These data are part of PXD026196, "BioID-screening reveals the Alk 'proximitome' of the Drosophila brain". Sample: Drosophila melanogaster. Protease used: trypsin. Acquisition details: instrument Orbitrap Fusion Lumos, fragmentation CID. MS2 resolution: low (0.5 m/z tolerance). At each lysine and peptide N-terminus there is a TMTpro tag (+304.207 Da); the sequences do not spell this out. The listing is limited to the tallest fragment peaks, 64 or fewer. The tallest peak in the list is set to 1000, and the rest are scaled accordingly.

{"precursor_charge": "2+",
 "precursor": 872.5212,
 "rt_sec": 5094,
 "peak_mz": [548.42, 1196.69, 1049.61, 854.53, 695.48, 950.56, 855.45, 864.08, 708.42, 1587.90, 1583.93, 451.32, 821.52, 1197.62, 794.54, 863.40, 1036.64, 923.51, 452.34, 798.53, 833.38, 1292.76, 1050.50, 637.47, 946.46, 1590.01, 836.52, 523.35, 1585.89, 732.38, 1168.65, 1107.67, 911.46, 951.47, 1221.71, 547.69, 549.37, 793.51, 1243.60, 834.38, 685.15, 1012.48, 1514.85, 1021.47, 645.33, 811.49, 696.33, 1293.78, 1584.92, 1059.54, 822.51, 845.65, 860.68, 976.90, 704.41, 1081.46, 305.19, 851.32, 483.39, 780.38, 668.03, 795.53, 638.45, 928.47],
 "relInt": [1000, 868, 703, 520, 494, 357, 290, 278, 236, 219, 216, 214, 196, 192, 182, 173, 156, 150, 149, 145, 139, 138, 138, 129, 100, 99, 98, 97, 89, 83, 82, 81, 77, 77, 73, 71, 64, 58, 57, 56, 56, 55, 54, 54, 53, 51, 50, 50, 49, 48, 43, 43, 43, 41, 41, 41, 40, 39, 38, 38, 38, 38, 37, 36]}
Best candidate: FANALEVFPK [very strong]
Modifications: only the fixed ones
Elemental formula: C71[13C]14H132N14[15N]4O20
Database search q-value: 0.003
Precursor neutral mass: 1743.028 Da
Labelled peaks:
451.32	y1
548.42	y2
695.48	y3
794.54	y4
923.51	y5
1036.64	y6
1107.67	y7
1221.71	y8
1292.76	y9
452.34	b1
523.35	b2
637.47	b3
708.42	b4
821.52	b5
950.56	b6
1049.61	b7
1196.69	b8
1293.78	b9
793.51	a5
1168.65	a8
863.40	precursor-H2O++
549.37	y2 isotope
638.45	b3 isotope
696.33	y3 isotope
795.53	y4 isotope
822.51	b5 isotope
951.47	b6 isotope
1050.50	b7 isotope
1197.62	b8 isotope